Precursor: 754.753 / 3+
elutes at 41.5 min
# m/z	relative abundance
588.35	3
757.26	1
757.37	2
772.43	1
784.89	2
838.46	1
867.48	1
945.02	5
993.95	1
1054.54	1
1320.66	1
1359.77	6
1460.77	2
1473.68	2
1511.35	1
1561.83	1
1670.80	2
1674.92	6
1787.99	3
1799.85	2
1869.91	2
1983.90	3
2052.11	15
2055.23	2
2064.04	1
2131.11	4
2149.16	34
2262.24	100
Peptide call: LPYTIITTPPLKDFSLWEK (fairly confident, 90%)
PTMs: none; Matched intensity: 84%; Bonds covered: 7 of 18; Organism: Homo sapiens; Neutral mass: 2261.237 Da
Annotation: y12 = 1460.77, y13 +T = 1561.83, y14 +I = 1674.92, y15 +I = 1787.99, y16 2+ +T = 945.02, y17 +Y = 2052.11, y18 +P = 2149.16, b5 = 588.35, y18-H2O = 2131.11, prec = 2262.24

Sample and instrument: Sample: Homo sapiens. The peptides result from digestion with trypsin. The spectra were recorded on maXis.